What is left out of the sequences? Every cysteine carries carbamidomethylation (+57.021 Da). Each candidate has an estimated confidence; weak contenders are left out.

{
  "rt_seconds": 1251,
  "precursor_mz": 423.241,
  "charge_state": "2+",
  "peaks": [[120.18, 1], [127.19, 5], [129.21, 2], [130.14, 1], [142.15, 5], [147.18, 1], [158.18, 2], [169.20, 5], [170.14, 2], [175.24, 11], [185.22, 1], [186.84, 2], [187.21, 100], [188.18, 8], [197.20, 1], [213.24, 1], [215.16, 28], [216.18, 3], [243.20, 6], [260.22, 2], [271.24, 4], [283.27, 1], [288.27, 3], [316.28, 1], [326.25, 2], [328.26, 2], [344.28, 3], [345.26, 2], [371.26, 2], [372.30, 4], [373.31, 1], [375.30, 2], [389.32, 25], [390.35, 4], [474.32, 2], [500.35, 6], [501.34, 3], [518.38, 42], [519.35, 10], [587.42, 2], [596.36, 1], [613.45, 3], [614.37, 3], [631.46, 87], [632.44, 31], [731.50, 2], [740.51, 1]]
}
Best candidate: DVLETLR [99%]
Elemental formula: C36H64N10O13
Monoisotopic mass: 844.4654 Da
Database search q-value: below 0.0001
Protein: A-type ATP synthase subunit I (Nmar_1693, A9A2R2)
Taxon: Nitrosopumilus maritimus
Measured neutral mass: 844.467 Da
Residues the ladder does not order: D1-V2
Peak assignments: a2+ (187.21), y5+ (631.46), y4+ (518.38), y5+ M+1 (632.44), b2+ (215.16), y3+ (389.32), y1+ (175.24), y4+ M+1 (519.35), y4-H2O+ (500.35), y3+ M+1 (390.35), y2-NH3+ (271.24), y3-NH3+ (372.30), y5-H2O+ (613.45), y2+ (288.27), y1-NH3+ (158.18), y3-NH3+ M+1 (373.31)

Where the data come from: Sample: Nitrosopumilus maritimus SCM1. Sample conditions: strain: SCM1; material: whole cells; medium: trace metal clean medium with 1 mM ammonia. The peptides come from proteins digested with trypsin. The spectra were recorded on Orbitrap Fusion. Expect fragment mass errors of up to 0.5 m/z.